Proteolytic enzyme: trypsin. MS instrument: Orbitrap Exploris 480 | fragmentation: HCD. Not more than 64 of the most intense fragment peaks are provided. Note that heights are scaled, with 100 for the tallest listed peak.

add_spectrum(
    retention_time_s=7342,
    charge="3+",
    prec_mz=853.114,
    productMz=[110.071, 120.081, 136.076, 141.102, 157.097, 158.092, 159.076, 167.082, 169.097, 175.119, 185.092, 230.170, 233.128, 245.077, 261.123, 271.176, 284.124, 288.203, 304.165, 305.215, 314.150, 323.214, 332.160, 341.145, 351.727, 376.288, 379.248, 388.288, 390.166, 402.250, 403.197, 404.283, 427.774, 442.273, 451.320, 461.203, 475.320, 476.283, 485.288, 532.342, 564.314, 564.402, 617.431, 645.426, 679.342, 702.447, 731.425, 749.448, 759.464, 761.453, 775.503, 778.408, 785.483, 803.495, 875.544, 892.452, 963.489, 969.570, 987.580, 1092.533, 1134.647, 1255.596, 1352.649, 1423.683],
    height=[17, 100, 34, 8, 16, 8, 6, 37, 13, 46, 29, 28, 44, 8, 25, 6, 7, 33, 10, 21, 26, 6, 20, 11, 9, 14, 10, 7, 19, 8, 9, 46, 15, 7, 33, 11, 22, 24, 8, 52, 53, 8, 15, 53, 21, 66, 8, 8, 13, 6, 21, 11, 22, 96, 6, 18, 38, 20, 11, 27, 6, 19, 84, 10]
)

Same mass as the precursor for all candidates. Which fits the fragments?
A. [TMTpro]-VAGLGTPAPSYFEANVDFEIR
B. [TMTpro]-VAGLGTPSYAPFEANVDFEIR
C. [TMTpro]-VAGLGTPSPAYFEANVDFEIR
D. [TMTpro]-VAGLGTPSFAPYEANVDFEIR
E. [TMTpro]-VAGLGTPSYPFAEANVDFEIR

D, that is, [TMTpro]-VAGLGTPSFAPYEANVDFEIR.

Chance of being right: 99%
Fragment matches: 175.12: y1+; 288.20: y2+; 564.31: y4+; 679.34: y5+; 778.41: y6+; 892.45: y7+; 963.49: y8+; 1092.53: y9+; 1255.60: y10+; 1352.65: y11+; 1423.68: y12+; 404.28: b1+; 475.32: b2+; 532.34: b3+; 645.43: b4+; 702.45: b5+; 803.50: b6+; 987.58: b8+; 1134.65: b9+; 158.09: y1-NH3+; 271.18: y2-NH3+; 785.48: b6-H2O+; 969.57: b8-H2O+; 376.29: a1+; 617.43: a4+; 775.50: a6+; 141.10: AP-CO internal; 157.10: PS-CO internal; 159.08: GT internal; 167.08: PS-H2O internal; 169.10: AP internal; 185.09: PS internal; 233.13: PY-CO internal; 261.12: PY internal; 314.15: PSF-H2O internal; 332.16: PSF internal; 390.17: PYE internal; 403.20: PSFA internal; 461.20: APYE internal; 120.08: immonium F; 136.08: immonium Y; 305.22: cleaved tag